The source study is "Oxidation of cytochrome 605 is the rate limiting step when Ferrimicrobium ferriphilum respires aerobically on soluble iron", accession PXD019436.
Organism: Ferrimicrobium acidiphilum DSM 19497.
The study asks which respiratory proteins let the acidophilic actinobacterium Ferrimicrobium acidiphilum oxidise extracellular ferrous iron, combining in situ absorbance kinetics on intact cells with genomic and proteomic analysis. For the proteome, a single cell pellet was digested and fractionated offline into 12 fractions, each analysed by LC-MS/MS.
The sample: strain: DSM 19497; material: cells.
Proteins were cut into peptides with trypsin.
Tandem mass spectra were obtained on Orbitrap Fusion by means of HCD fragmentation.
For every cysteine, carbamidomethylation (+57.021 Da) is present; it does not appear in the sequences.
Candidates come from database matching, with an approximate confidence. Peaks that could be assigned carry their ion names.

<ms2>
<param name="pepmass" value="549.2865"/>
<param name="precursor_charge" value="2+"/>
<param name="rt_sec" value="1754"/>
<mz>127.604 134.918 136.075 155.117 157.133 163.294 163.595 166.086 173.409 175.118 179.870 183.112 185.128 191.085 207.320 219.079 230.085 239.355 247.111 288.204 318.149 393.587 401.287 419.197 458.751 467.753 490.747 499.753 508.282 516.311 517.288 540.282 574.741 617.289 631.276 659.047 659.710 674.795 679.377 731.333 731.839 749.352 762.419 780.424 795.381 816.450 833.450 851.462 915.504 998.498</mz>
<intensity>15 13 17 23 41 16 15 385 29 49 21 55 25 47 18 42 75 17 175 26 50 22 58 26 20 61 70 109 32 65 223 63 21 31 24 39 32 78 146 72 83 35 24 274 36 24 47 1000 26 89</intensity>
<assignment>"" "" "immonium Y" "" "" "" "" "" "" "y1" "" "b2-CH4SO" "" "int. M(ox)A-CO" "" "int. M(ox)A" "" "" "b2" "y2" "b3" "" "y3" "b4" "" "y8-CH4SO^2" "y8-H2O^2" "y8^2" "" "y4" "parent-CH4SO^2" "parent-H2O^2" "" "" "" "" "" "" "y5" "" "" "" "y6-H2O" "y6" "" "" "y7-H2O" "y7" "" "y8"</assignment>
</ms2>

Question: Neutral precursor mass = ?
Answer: A neutral mass of 1096.558 Da follows from (m/z − 1.00728) × 2.

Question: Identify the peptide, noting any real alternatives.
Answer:
- VM(ox)ATYDLLR - confident

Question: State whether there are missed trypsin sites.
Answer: There are none.

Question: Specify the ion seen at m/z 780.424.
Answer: The ion y6 gives the peak at m/z 780.424; it corresponds to the last 6 residues (TYDLLR), charge 1+.

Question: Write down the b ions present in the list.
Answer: b2, b3 and b4.

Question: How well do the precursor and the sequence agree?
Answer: Calculated m/z: 549.2866; error: -0.2 ppm.